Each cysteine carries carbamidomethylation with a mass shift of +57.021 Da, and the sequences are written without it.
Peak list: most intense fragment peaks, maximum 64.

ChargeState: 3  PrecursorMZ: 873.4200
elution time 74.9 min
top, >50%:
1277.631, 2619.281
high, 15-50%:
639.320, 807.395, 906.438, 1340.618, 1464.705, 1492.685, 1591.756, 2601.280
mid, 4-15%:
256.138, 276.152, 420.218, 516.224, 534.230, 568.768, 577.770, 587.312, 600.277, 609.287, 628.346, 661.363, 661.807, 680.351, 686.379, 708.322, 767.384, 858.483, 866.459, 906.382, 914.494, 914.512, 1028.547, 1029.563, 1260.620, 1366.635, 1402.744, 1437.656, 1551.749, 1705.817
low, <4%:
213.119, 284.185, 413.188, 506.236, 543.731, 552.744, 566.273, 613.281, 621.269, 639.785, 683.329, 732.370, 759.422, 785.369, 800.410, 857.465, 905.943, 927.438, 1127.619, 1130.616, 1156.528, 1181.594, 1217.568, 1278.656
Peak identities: {"y2 +EK": 276.152, "y5 +LQY": 680.351, "y6 +S": 767.384, "y7 +V": 866.459, "y10 +PWQ": 1277.631, "y10^2": 639.320, "y11^2 +W": 732.370, "y14^2 +PYS": 905.943, "b7": 708.322, "b8 +V": 807.395, "b11^2 +PYS": 577.770, "b12 +W": 1340.618, "b13 +P": 1437.656, "y10-NH3": 1260.620, "b11-H2O^2": 568.768, "b12-H2O^2": 661.807, "internal PYSW": 534.230, "y14^2 iso1": 906.438}
Likeliest peptide: VVHGEDAVPYSWPWQVSLQYEK selected as M+1 [85%]
Molecular formula: C123H173N29O35
Monoisotopic mass: 2616.2649 Da
Bond coverage: 9 of 21
Protein match: Chymotrypsin-like elastase family member 3A (CELA3A, P09093)
Organism: Homo sapiens
Precursor neutral mass: 2617.238 Da (M+1 peak)

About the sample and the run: The digesting enzyme was trypsin.